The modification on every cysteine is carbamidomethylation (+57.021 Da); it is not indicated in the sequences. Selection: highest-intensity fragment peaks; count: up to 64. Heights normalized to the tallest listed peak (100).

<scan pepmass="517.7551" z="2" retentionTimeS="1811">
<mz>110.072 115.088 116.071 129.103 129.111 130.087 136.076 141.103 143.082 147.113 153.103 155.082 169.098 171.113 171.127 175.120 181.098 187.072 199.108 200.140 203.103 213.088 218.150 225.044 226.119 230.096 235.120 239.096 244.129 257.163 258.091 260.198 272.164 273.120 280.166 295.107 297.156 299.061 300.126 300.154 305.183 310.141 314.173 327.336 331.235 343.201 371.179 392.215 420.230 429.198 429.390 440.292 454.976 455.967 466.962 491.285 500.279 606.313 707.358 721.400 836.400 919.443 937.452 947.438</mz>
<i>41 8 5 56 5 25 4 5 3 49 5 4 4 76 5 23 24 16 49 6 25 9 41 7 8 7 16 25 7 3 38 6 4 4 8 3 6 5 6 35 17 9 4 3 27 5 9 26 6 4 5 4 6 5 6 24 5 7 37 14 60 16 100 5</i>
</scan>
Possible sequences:
#1 PTETDVSSAK (very high, 99%)
Formula: C42H71N11O19
Theoretical neutral mass: 1033.4928 Da
Intensity explained: 61%
Bonds covered: 9 of 9
Organism: Homo sapiens
Stretches of unproven order: none
Matched peaks:
y1: 147.113
y2: 218.150
y3: 305.183
y4: 392.215
y5: 491.285
y6: 606.313
y7: 707.358
y8: 836.400
y9: 937.452
b2: 199.108
b4: 429.198
y1-H2O: 129.103
y1-NH3: 130.087
y2-H2O: 200.140
y9-H2O: 919.443
b2-H2O: 181.098
b3-H2O: 310.141
a2: 171.113
a3: 300.154

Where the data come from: Species: Homo sapiens. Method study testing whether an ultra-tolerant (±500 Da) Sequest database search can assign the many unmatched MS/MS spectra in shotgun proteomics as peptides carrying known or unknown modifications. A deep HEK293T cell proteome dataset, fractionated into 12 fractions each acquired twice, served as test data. Experimental condition: strain: HEK293T; material: cells; method: Q Exactive, data-dependent MS/MS. The spectra were recorded with HCD fragmentation.